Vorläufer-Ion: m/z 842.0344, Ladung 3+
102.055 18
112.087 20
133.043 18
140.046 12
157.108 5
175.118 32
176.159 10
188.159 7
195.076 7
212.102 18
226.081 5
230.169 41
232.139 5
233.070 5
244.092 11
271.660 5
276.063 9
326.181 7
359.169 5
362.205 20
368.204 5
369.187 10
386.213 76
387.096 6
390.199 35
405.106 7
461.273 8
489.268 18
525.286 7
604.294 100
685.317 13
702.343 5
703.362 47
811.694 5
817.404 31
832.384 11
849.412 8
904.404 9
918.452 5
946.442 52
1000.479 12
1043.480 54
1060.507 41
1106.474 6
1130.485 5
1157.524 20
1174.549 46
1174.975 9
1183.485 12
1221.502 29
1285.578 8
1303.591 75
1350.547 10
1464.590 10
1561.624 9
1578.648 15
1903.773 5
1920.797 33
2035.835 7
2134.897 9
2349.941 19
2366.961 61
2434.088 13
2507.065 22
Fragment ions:
175.118,y1 +R
232.139,y2 +G
386.213,y4 +PG
271.660,y5++ +R
702.343,y6 +C(cam)
849.412,y7 +F
1060.507,y9 +PN
1174.549,y10 +N
1303.591,y11 +E
1578.648,y13 +C(cam)D
1920.797,y16 +VNE
2035.835,y17 +D
2134.897,y18 +V
390.199,b1 +(tmt)-C(cam)
489.268,b2 +V
604.294,b3 +D
703.362,b4 +V
817.404,b5 +N
946.442,b6 +E
1106.474,b7 +C(cam)
1221.502,b8 +D
1350.547,b9 +E
1464.590,b10 +N
157.108,y1-H2O
368.204,y4-H2O
369.187,y4-NH3
525.286,y5-NH3
685.317,y6-NH3
832.384,y7-NH3
1043.480,y9-NH3
1157.524,y10-NH3
1285.578,y11-H2O
1903.773,y16-NH3
362.205,a1
461.273,a2
918.452,a6
212.102,internal-NP
226.081,internal-NE-H2O
244.092,internal-NE
276.063,internal-C(cam)D
359.169,internal-PNF
387.096,internal-EC(cam)D-H2O
405.106,internal-EC(cam)D
102.055,imm E
112.087,imm R-NH3
133.043,imm C(cam)
230.169,cleaved tag
Best match: (tmt)-C(cam)VDVNEC(cam)DENPNFC(cam)RPGGR
Match probability: 0.99
Lower-ranked matches: none found
Matched intensity: 82%; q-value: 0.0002; Observed mass: 2523.081 Da; Order taken from the database: P11-N12, P16-G17

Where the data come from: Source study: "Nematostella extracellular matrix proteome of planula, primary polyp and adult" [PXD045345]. organism=Nematostella vectensis. Recorded for this sample: material: decellularized mesoglea (extracellular matrix). The proteins had been digested by trypsin. MS used: Q Exactive.